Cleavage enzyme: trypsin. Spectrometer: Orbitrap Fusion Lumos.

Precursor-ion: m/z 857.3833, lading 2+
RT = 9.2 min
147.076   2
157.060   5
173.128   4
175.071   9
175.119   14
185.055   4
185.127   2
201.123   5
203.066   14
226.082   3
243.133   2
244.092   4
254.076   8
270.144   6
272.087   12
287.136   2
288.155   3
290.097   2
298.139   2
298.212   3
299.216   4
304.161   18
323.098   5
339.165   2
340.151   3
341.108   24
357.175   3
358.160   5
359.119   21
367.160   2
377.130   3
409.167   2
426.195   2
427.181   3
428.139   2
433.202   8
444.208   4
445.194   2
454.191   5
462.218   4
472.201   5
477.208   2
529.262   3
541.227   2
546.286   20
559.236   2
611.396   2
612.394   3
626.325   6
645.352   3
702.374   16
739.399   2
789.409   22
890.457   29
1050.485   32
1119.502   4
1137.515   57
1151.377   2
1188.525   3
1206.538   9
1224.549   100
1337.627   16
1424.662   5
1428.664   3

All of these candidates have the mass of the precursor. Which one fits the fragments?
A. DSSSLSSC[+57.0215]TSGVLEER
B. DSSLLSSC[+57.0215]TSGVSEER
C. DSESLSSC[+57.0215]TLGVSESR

A fits best. Matched b and y fragment ions: 16 for A, 6 for B and 2 for C.

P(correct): 0.99
Fragment assignments:
* 173.13 = internal SL-CO
* 175.07 = a2
* 175.12 = y1
* 185.06 = b2-H2O
* 201.12 = internal SL
* 203.07 = b2
* 243.13 = internal LE
* 270.14 = internal SSL-H2O
* 272.09 = b3-H2O
* 287.14 = y2-NH3
* 288.16 = internal SSL
* 290.10 = b3
* 304.16 = y2
* 359.12 = b4-H2O
* 377.13 = b4
* 433.20 = y3
* 472.20 = b5-H2O
* 529.26 = y4-NH3
* 546.29 = y4
* 559.24 = b6-H2O
* 645.35 = y5
* 702.37 = y6
* 789.41 = y7
* 890.46 = y8
* 1050.49 = y9
* 1119.50 = y10-H2O
* 1137.52 = y10
* 1206.54 = y11-H2O
* 1224.55 = y11
* 1337.63 = y12
* 1424.66 = y13